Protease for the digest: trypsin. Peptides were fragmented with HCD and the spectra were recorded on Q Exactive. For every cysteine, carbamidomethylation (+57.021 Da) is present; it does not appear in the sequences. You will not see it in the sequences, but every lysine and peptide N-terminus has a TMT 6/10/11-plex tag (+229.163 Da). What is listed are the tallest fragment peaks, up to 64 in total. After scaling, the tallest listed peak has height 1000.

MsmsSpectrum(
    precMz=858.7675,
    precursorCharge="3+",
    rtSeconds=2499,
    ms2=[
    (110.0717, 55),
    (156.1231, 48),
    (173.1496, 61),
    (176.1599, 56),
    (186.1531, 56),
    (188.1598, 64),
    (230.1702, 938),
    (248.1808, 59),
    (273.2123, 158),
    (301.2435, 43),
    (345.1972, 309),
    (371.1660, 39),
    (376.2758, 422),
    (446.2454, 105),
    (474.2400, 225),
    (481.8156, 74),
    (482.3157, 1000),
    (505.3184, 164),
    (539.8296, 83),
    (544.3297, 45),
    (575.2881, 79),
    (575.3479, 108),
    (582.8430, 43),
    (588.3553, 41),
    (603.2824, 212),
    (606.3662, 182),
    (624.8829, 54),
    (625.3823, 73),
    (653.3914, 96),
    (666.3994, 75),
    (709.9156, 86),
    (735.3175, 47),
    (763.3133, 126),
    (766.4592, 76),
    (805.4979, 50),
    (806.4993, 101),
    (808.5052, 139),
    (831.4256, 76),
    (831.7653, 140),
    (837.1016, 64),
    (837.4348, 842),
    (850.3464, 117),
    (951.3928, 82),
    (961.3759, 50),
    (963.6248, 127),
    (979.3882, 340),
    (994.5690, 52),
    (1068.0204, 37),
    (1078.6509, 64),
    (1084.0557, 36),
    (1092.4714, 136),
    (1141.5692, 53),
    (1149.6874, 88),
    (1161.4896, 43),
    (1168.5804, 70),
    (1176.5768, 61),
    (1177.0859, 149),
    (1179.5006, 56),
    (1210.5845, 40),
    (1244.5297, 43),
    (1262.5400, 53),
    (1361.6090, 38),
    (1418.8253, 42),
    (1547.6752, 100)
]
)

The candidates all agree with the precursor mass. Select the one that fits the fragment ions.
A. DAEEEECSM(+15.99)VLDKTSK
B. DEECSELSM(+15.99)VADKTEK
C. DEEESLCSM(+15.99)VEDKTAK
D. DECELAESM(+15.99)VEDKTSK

Answer: B
Ion types: b and y; matched: 2 for A, 18 for B, 9 for C and 4 for D.

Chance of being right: 99%
Assignments: 482.3157 [y4++], 230.1702 [tag ion], 837.4348 [prec-CH4SO+++], 376.2758 [y1], 979.3882 [b6], 345.1972 [b1], 474.2400 [b2], 603.2824 [b3], 606.3662 [y3], 505.3184 [y2], 1092.4714 [b7], 963.6248 [y4], 763.3133 [b4], 850.3464 [b5], 575.3479 [y6++], 446.2454 [a2], 1547.6752 [b12-CH4SO], 1149.6874 [y6], 539.8296 [y5++], 951.3928 [a6], 575.2881 [a3], 625.3823 [y7++ iso1], 1078.6509 [y5], 1179.5006 [b8], 624.8829 [y7++], 1262.5400 [b9-CH4SO], 961.3759 [b6-H2O], 735.3175 [a4], 544.3297 [internal ADK], 1161.4896 [b8-H2O], 1418.8253 [y9-CH4SO], 588.3553 [y3-H2O], 1361.6090 [b10-CH4SO]